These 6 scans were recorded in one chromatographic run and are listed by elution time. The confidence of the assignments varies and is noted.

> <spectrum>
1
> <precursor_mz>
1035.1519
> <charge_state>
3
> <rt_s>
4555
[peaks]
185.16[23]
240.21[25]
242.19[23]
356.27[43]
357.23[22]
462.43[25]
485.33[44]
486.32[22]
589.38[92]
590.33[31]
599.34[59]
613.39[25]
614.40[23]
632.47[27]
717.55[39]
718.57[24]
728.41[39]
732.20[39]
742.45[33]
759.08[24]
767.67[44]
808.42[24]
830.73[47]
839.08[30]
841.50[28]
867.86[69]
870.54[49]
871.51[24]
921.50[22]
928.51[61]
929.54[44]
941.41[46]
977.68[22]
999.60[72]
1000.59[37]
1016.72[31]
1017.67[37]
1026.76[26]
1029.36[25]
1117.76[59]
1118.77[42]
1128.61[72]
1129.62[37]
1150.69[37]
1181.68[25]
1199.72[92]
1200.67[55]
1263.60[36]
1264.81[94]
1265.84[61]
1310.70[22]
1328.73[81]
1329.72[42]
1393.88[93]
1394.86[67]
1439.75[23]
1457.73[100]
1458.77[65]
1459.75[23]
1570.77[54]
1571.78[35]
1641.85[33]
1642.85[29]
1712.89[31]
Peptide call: KQVEQEKC(triox)ELQAALEEAEASLEHEEGK
Estimated probability: 45%
Alternative assignments: KQVEQEKC(triox)EIQAALEEAEASLEHEEGK (45%); another sequence or form (10%)
I/L variants: identical fragment masses.
Interpreted peaks (top candidate): 462.43 y4 | 599.34 y5 | 728.41 y6 | 841.50 y7 | 928.51 y8 | 999.60 y9 | 1128.61 y10 | 1199.72 y11 | 1328.73 y12 | 1457.73 y13 | 1570.77 y14 | 1641.85 y15 | 1712.89 y16 | 977.68 y18^2 | 1117.76 y20^2 | 356.27 b3 | 485.33 b4 | 613.39 b5 | 742.45 b6 | 870.54 b7 | 1150.69 b9 | 1263.60 b10 | 632.47 b10^2 | 732.20 b12^2 | 767.67 b13^2 | 1439.75 y13-18 | 240.21 b2-17 | 1181.68 y21^2 or y11-18 | 1029.36 precursor-18^3 | 871.51 b7 iso1 | 929.54 y8 iso1 | 1000.59 y9 iso1 | 1129.62 y10 iso1 | 1200.67 y11 iso1 | 1329.72 y12 iso1 | 1458.77 y13 iso1 | 1571.78 y14 iso1 | 1642.85 y15 iso1

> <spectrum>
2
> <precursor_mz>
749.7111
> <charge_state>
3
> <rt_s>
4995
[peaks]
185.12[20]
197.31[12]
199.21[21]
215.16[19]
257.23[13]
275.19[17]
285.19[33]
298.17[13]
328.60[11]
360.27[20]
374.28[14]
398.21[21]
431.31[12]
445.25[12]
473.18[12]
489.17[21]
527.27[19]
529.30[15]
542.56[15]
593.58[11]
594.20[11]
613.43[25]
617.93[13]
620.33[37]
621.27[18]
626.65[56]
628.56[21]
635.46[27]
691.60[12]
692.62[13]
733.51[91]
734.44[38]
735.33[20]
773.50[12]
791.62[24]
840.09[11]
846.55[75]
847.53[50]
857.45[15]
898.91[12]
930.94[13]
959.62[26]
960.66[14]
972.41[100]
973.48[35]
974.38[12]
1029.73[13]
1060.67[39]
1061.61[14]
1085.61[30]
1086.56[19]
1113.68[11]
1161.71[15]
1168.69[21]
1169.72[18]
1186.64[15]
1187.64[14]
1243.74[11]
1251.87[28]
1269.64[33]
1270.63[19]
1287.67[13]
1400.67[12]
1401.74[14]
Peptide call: FHIENTDDLTTLIIMDVQK selected as M+1
Estimated probability: 70%
Alternative assignments: FHIEN(deam)TDDLTTLIIMDVQK (10%); another sequence or form (20%)
Either deamidation, or the instrument picked a heavier isotope.
Interpreted peaks (top candidate): 275.19 y2 | 374.28 y3 | 620.33 y5 | 733.51 y6 | 846.55 y7 | 959.62 y8 | 1060.67 y9 | 1161.71 y10 | 285.19 b2 | 398.21 b3 | 527.27 b4 | 857.45 b7 | 972.41 b8 | 1085.61 b9 | 1186.64 b10 | 1287.67 b11 | 1400.67 b12 | 1269.64 b11-18 | 635.46 b11-18^2 | 257.23 a2 or y2-18 | 621.27 y5 iso1 | 734.44 y6 iso1 | 847.53 y7 iso1 | 960.66 y8 iso1 | 973.48 b8 iso1 | 1061.61 y9 iso1 | 1086.56 b9 iso1 | 1270.63 b11-18 iso1

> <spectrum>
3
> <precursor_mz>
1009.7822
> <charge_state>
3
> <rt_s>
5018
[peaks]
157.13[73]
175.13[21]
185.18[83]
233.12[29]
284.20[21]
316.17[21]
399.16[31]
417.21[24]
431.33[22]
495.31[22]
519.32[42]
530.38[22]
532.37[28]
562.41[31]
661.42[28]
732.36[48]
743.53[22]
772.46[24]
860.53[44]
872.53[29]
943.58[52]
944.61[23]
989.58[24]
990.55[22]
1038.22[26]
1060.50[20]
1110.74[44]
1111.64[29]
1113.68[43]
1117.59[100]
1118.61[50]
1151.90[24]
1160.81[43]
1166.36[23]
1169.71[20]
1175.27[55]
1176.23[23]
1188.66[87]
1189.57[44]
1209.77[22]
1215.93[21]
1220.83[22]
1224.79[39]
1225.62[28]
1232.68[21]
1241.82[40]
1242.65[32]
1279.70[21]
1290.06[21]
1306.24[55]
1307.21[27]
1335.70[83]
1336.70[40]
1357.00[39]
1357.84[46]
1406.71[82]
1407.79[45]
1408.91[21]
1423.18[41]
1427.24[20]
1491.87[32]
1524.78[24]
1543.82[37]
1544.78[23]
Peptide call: AIMTYVSC(gsh)FYHAFAGAEQAETAANR
Estimated probability: 85%
Alternative assignments: another sequence or form (15%)
Formula: C130H191N35O43S3; Calculated monoisotopic mass: 3026.2997 Da; Matched intensity: 57%; Bond coverage: 18 of 24; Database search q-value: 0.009; Order not fixed by the main ion series: A1-I2, S7-Y10, A22-N24
Interpreted peaks: 175.13 y1 | 431.33 y4 | 532.37 y5 | 661.42 y6 | 732.36 y7 | 860.53 y8 | 989.58 y9 | 495.31 y9^2 | 1060.50 y10 | 1117.59 y11 | 1188.66 y12 | 1335.70 y13 | 1406.71 y14 | 1543.82 y15 | 772.46 y15^2 | 1175.27 y19^2 | 1224.79 y20^2 | 1306.24 y21^2 | 1357.00 y22^2 | 185.18 b2 | 316.17 b3 | 417.21 b4 | 1427.24 b24^2 | 1290.06 b21-18^2 | 157.13 y1-18 or a2 | 1118.61 y11 iso1 | 1189.57 y12 iso1 | 1336.70 y13 iso1 | 1407.79 y14 iso1 | 1544.78 y15 iso1

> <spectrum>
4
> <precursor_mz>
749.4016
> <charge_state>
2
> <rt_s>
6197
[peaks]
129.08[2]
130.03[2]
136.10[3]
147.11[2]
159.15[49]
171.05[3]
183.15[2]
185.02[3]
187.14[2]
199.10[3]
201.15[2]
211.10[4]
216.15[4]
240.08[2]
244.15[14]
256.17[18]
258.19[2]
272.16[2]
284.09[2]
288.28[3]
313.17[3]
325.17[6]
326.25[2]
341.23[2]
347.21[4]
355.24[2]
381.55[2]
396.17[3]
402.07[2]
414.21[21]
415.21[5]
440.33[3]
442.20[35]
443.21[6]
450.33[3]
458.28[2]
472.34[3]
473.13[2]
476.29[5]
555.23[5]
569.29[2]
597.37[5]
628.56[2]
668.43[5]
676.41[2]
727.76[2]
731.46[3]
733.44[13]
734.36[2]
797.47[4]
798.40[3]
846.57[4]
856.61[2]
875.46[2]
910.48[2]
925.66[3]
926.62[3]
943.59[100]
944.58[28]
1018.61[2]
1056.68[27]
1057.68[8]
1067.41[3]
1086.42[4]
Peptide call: (fo)-GIGWLPLGSLEAEK
Estimated probability: 90%
Formula: C69H108N16O21; Calculated monoisotopic mass: 1496.7875 Da; Matched intensity: 71%; Bond coverage: 10 of 13; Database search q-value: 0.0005; From protein: Nebulin (NEB, P20929); Taxon: Homo sapiens; Order not fixed by the main ion series: G1-I2, S9-L10, A12-E13
Interpreted peaks: 147.11 y1 | 347.21 y3 | 476.29 y4 | 676.41 y6 | 733.44 y7 | 846.57 y8 | 943.59 y9 | 472.34 y9^2 | 1056.68 y10 | 199.10 b2 | 256.17 b3 | 442.20 b4 | 129.08 y1-18 | 258.19 y2-18 | 458.28 y4-18 | 414.21 a4 | 159.15 W immonium | 443.21 b4 iso1 | 734.36 y7 iso1 | 944.58 y9 iso1 | 1057.68 y10 iso1

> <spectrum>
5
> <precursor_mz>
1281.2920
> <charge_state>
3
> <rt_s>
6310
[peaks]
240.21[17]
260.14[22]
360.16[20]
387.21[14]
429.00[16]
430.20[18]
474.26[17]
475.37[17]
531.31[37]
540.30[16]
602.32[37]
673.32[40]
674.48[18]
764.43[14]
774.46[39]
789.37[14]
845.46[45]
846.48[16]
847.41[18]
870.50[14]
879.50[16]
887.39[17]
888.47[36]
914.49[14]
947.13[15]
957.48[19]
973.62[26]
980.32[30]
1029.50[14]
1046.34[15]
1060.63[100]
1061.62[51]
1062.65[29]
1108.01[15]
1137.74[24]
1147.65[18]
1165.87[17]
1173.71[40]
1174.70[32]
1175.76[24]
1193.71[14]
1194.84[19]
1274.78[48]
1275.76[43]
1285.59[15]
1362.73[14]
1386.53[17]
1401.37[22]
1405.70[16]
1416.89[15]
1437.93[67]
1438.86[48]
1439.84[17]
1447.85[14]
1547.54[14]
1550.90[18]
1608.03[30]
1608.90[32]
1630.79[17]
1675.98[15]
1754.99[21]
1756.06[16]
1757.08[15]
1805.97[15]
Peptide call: ATQ(deam)QPFDVSAFNASYSDSGLFGIYTISQATAAGDVIK
Estimated probability: 55%
Alternative assignments: ATQQ(deam)PFDVSAFNASYSDSGLFGIYTISQATAAGDVIK (40%)
Too few site-determining ions to place the modification firmly.
From protein: Cytochrome b-c1 complex subunit 2, mitochondrial (UQCRC2, P22695); Taxon: Homo sapiens
Interpreted peaks (top candidate): 260.14 y2 | 474.26 y4 | 531.31 y5 | 602.32 y6 | 673.32 y7 | 774.46 y8 | 845.46 y9 | 973.62 y10 | 1060.63 y11 | 1173.71 y12 | 1274.78 y13 | 1437.93 y14 | 1550.90 y15 | 1608.03 y16 | 1754.99 y17 | 1108.01 y22^2 | 430.20 b4 | 789.37 b7 | 888.47 b8 | 1193.71 b11 | 870.50 b8-18 | 957.48 b9-18 | 1029.50 b10-17 | 1137.74 b22-18^2 | 1675.98 b33-18^2 | 674.48 y7 iso1 | 846.48 y9 iso1 | 1061.62 y11 iso1 | 1174.70 y12 iso1 | 1275.76 y13 iso1 | 1438.86 y14 iso1 | 1608.90 y16 iso1 | 1756.06 y17 iso1

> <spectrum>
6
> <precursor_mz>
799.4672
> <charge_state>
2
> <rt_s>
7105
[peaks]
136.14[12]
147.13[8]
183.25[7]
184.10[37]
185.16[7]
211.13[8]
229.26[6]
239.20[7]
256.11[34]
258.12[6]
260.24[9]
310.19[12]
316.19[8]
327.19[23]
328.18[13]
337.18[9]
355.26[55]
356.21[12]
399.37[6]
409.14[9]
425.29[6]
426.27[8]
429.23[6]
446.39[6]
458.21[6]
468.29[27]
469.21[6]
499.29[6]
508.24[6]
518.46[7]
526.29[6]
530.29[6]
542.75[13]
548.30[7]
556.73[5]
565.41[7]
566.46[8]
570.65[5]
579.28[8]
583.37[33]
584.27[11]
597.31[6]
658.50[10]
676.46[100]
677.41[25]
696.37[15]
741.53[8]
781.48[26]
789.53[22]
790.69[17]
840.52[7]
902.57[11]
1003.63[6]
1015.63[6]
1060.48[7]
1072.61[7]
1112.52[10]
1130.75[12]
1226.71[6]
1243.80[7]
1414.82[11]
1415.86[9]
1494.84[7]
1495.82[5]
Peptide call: (fo)-INVLDLIIPPSFTK
Estimated probability: 90%
Formula: C76H124N16O21; Calculated monoisotopic mass: 1596.9127 Da; Matched intensity: 55%; Bond coverage: 9 of 13; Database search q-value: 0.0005; From protein: Titin (TTN, Q8WZ42); Taxon: Homo sapiens; Order not fixed by the main ion series: I1-N2, P10-T13
Interpreted peaks: 147.13 y1 | 579.28 y5 | 676.46 y6 | 789.53 y7 | 902.57 y8 | 1015.63 y9 | 1130.75 y10 | 1243.80 y11 | 256.11 b2 | 355.26 b3 | 468.29 b4 | 583.37 b5 | 696.37 b6 | 658.50 y6-18 | 1226.71 y11-17 | 239.20 b2-17 | 337.18 b3-18 | 565.41 b5-18 | 327.19 a3 | 356.21 b3 iso1 | 469.21 b4 iso1 | 584.27 b5 iso1 | 677.41 y6 iso1

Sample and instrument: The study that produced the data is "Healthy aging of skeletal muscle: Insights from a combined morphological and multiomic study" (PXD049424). This one is from Homo sapiens. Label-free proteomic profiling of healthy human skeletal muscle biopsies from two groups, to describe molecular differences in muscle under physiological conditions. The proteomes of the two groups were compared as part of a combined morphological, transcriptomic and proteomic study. Conditions of this sample: material: skeletal muscle biopsy; clinical group: healthy (no neuromuscular disorder); extract: whole tissue protein lysate, tryptic digest. Digestion protease: trypsin. Instrument: Orbitrap Fusion Lumos; fragmentation: HCD. MS2 resolution: low (0.5 m/z tolerance).